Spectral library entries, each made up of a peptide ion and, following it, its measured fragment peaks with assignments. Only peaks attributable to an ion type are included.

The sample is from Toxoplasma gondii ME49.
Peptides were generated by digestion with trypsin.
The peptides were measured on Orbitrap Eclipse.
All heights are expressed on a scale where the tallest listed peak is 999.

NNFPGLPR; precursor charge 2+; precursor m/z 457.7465
86.10 ... 120 <immonium L/I>
87.05 ... 73 <a1>
120.08 ... 174 <immonium F>
155.08 ... 24 <int(PG)>
175.12 ... 61 <y1>
201.10 ... 43 <a2>
212.07 ... 173 <b2-NH3>
229.09 ... 336 <b2>
255.14 ... 103 <y2-NH3>
268.17 ... 33 <int(PGL)>
270.17 ... 146 <y5 2+>
272.17 ... 97 <y2>
359.13 ... 48 <b3-NH3>
376.16 ... 82 <b3>
442.28 ... 159 <y4>
522.30 ... 46 <y5-NH3>
539.33 ... 999 <y5>
686.40 ... 225 <y6>
Certainty: confident, 99%

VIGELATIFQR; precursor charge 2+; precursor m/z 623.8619
120.08 ... 112 <immonium F>
175.12 ... 87 <y1>
185.16 ... 429 <a2>
213.16 ... 145 <b2>
270.18 ... 55 <b3>
300.16 ... 93 <int(IGE)>
450.25 ... 53 <y3>
563.33 ... 60 <y4>
664.38 ... 210 <y5>
735.42 ... 342 <y6>
848.50 ... 294 <y7>
977.54 ... 71 <y8>
1016.55 ... 81 <y9-H2O>
1034.57 ... 999 <y9>
1147.65 ... 69 <y10>
Certainty: confident, 99%